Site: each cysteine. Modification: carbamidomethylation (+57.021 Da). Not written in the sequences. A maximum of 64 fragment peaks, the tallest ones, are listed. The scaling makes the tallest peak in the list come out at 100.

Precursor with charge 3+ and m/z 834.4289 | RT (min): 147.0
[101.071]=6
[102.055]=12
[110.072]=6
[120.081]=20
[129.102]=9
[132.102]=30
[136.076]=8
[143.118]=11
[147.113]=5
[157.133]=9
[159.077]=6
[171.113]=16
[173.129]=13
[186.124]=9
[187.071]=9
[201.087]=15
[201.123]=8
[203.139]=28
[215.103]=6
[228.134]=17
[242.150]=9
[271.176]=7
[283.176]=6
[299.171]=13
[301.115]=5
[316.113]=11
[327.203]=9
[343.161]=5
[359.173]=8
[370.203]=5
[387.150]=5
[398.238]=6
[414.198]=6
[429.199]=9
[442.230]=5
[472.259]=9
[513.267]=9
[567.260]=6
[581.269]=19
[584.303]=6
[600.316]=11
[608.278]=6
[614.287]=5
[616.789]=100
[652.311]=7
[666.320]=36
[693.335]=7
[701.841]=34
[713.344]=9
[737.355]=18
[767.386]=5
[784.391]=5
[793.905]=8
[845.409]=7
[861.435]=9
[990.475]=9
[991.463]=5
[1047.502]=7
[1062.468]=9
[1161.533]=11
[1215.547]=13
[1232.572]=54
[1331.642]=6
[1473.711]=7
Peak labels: [(101.071, "imm Q"), (102.055, "imm E"), (120.081, "imm F"), (132.102, "y1"), (143.118, "a2"), (171.113, "b2"), (203.139, "y2"), (228.134, "b3"), (242.150, "internal AVA"), (299.171, "internal IAGG"), (301.115, "internal EGN"), (316.113, "internal DAE"), (327.203, "internal AAIA"), (359.173, "b4"), (387.150, "internal DAEA"), (472.259, "b5"), (600.316, "b6"), (861.435, "b8"), (990.475, "b9"), (1047.502, "b10"), (1161.533, "b11"), (1215.547, "b12-NH3"), (1232.572, "b12"), (1331.642, "b13"), (1473.711, "b15")]
Shortlist: {"VAGMLQNFEGNAVAAIAGGLVDAEAL": "very high, 99%"}
Modified residues: none
Molecular formula: C109H177N29O36S
Error: +0.7 ppm
Share of listed intensity explained: 42%
Species: Mus musculus
Precursor neutral mass: 2500.265 Da
Cleavage: one end was not made by the enzyme

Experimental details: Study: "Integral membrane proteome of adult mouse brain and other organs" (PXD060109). The sample was taken from Mus musculus. Recorded for this sample: genotype: wild type; material: heart; extract: integral membrane fraction (carbonate-extracted); time: adult. Digestion enzyme: trypsin.